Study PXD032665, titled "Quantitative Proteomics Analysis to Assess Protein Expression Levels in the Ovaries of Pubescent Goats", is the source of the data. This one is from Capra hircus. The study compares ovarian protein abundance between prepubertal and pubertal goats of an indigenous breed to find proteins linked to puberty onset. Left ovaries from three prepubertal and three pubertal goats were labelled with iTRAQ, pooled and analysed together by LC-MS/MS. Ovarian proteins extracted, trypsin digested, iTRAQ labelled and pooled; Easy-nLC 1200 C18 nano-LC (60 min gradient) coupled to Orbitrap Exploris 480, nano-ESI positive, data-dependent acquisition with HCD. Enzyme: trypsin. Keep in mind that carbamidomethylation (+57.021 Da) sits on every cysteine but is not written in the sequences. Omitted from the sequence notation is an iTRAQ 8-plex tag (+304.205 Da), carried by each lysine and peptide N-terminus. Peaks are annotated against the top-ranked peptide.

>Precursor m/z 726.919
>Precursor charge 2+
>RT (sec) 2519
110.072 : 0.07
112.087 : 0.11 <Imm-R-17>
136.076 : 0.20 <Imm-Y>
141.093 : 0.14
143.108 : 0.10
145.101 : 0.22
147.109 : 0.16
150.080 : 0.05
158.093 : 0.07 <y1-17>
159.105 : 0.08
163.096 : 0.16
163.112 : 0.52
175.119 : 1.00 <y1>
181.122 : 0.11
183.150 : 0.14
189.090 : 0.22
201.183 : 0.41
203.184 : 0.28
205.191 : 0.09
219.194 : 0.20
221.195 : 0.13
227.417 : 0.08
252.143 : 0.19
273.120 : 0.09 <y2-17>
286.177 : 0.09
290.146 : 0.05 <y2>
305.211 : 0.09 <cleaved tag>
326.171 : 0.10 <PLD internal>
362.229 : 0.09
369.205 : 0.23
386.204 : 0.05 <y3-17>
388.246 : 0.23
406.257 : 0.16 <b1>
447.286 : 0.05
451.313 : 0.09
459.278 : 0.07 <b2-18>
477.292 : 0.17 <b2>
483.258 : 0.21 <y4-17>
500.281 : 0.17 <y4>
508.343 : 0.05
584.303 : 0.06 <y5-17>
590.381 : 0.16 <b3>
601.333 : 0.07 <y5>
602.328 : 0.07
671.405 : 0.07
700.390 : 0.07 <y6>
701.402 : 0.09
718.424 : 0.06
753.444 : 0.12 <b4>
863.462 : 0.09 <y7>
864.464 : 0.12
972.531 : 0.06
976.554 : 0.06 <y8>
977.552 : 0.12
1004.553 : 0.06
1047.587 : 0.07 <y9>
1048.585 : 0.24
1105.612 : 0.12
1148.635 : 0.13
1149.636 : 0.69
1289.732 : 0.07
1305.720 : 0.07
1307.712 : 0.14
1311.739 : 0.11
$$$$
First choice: TALYVTPLDR
Confidence in the match: almost certain, 99%
Modified residues: only the fixed ones
Matched intensity: 34%
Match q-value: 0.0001
Measured neutral mass: 1451.823 Da
Stretches of unproven order: P7-L8